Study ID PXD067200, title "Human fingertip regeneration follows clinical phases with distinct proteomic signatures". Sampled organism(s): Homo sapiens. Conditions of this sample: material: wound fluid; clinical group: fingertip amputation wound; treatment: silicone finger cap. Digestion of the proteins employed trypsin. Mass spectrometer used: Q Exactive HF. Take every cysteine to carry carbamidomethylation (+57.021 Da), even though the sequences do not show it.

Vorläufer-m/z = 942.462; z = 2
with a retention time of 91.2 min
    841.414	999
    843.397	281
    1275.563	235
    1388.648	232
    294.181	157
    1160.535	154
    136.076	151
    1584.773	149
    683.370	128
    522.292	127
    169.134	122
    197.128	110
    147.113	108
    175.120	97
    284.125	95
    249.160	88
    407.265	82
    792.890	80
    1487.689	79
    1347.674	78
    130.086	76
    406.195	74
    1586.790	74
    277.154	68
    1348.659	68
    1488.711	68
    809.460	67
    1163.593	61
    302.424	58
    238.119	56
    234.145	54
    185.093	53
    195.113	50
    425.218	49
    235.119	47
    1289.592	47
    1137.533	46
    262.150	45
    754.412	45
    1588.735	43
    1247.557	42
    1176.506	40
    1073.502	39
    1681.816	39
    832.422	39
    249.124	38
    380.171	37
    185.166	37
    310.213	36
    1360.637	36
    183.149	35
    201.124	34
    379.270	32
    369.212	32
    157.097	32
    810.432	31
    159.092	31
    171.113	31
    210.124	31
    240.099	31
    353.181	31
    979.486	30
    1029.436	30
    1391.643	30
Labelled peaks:
y1	175.120
y2	262.150
y3	425.218
y6	832.422
y9	1073.502
y10	1160.535
y11	1275.563
y12	1388.648
y13	1487.689
y14	1584.773
y14++	792.890
y15	1681.816
y15++	841.414
b2-H2O	185.093
int. PV-CO	169.134
int. PP	195.113
int. PV	197.128
int. LY-CO	249.160
int. LY	277.154
int. PPV	294.181
int. PVL	310.213
int. PPVL	407.265
int. PPVLD	522.292
imm(Y)	136.076
Candidates, best first: {"TTPPVLDSD(-h2o)GSFFLYSR": "likely, 65%", "TTPPVLDSDGS(-h2o)FFLYSR": "unlikely, 20%", "something else": "unlikely, 15%"}
Protein: Immunoglobulin heavy constant gamma 4 (IGHG4, P01861)
Protein's organism: Homo sapiens
Observed mass: 1882.909 Da